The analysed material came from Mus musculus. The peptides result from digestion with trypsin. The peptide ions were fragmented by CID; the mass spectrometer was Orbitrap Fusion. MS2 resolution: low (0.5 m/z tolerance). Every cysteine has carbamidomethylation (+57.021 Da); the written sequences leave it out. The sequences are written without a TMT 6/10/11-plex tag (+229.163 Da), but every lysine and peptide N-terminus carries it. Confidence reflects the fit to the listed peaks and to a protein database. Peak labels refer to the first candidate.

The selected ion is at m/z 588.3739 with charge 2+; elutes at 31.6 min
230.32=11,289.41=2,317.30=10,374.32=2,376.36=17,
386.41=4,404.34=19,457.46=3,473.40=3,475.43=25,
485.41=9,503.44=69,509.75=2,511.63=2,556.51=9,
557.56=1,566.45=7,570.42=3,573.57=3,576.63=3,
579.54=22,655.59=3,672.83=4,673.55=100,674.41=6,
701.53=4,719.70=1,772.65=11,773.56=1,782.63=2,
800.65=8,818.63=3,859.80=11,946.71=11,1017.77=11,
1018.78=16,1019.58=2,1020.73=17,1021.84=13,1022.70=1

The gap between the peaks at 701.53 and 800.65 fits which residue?
Gap of 99.12 observed, consistent with residue mass 99.07 for valine (V).

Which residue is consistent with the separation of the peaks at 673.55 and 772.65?
The observed gap, 99.10, agrees with the residue mass of valine (V), 99.07.

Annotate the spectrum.
576.63 y3; 673.55 y4; 772.65 y5; 859.80 y6; 317.30 b1; 404.34 b2; 503.44 b3; 701.53 b5; 800.65 b6; 457.46 y2-18; 655.59 y4-18; 386.41 b2-18; 485.41 b3-18; 782.63 b6-18; 289.41 a1; 376.36 y1 or a2; 475.43 y2 or a3; 579.54 precursor-18(2+); 674.41 y4 isotope; 773.56 y5 isotope

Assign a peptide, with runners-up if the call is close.
SSVPTVK (0.99)

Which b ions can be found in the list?
b1, b2, b3, b5 and b6.

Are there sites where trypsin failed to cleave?
No missed cleavages.

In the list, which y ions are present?
y3, y4, y5 and y6.